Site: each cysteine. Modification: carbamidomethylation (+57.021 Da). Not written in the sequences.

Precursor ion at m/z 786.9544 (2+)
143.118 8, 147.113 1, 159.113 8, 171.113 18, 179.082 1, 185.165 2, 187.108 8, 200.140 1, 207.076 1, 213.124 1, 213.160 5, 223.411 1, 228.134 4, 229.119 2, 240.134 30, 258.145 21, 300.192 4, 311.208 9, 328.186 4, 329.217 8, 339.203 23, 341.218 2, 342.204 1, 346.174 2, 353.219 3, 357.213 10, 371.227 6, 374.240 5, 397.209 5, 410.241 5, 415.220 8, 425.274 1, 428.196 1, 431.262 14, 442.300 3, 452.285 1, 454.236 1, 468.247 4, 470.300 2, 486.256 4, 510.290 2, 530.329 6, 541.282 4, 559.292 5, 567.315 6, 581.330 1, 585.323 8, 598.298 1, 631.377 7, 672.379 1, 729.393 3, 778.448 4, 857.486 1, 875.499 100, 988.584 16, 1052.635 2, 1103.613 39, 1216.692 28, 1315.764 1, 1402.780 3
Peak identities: 143.118 a2; 147.113 y1; 159.113 int(SV-CO); 171.113 b2; 185.165 int(VI-CO); 187.108 int(SV); 213.160 int(VI); 228.134 int(GGI); 229.119 int(ID); 240.134 b3-H2O; 258.145 b3; 300.192 y3-NH3; 328.186 int(VID); 329.217 a4; 339.203 b4-H2O; 342.204 int(IDI); 346.174 int(PFT); 357.213 b4; 371.227 int(ASVI); 374.240 y4; 415.220 int(SVID); 431.262 y5; 442.300 a5; 452.285 b5-H2O; 470.300 b5; 530.329 y6; 567.315 b6-H2O; 585.323 b6; 631.377 y7; 778.448 y8; 857.486 y9-H2O; 875.499 y9; 988.584 y10; 1103.613 y11; 1216.692 y12; 1315.764 y13
Plausible peptides:
1) VASVIDIPFTVGGGIK (99%)
Chemical formula: C73H121N17O21
Share of listed intensity explained: 87%
Cleavages seen: 12 of 15
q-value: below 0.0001
From protein: Imidazole glycerol phosphate synthase subunit HisF (hisF, A0A060HT02)
Residues: 70-85
Taxon: Nitrososphaera viennensis
Observed mass: 1571.894 Da

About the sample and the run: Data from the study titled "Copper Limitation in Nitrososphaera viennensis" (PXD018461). The origin of the sample is Nitrososphaera viennensis EN76. Sample details: strain: EN76; material: cells; treatment: copper limitation (TETA chelator); time: 13 days; extract: TRIzol protein extract. enzyme=trypsin. Tandem mass spectra were obtained on Q Exactive Plus. Fragment peaks have been charge-reduced to 1+ wherever their charge could be determined.